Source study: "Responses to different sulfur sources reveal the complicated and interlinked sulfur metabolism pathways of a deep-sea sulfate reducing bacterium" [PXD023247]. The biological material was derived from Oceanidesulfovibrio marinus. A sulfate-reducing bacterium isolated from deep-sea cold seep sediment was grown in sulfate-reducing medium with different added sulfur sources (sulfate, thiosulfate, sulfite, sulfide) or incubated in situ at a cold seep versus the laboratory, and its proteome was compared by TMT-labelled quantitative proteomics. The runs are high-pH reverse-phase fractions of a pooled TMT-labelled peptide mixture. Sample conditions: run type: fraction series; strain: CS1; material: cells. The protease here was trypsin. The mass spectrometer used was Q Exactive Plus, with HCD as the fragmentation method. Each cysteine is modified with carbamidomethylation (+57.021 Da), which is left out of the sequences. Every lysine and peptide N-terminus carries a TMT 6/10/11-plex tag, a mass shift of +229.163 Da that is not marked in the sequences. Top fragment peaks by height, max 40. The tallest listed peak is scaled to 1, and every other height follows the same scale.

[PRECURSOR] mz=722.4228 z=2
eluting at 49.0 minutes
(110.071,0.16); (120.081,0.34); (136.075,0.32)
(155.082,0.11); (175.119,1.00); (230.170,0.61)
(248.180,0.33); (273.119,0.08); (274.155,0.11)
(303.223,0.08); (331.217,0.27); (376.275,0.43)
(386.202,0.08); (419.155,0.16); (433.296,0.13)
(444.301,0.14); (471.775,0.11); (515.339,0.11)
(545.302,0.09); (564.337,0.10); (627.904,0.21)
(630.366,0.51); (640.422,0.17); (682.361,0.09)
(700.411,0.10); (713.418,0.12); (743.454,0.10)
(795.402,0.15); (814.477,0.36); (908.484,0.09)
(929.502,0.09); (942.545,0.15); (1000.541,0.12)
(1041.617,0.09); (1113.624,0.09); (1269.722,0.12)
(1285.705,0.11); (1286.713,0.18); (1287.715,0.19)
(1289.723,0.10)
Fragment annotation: 175.119 (y_1 +R), 814.477 (y_7), 929.502 (y_8 +D), 1000.541 (y_9 +A), 1113.624 (y_10 +L), 331.217 (b_1 +T), 444.301 (b_2 +L), 515.339 (b_3 +A), 630.366 (b_4 +D), 743.454 (b_5 +I), 942.545 (b_7 +QA), 1041.617 (b_8 +V), 1269.722 (b_10 +LD), 273.119 (y_2-NH3), 386.202 (y_3-NH3), 303.223 (a_1), 713.418 (parent-H2O^2), 230.170 (intact tag)
Likeliest peptide: TLADIQAVLDR
Assignment confidence: very high
Mods: only the fixed ones
Formula: C60[13C]4H111N16[15N]O20
Calculated mass: 1442.8296 Da
Explained intensity: 52%
Bond coverage: 8 of 10
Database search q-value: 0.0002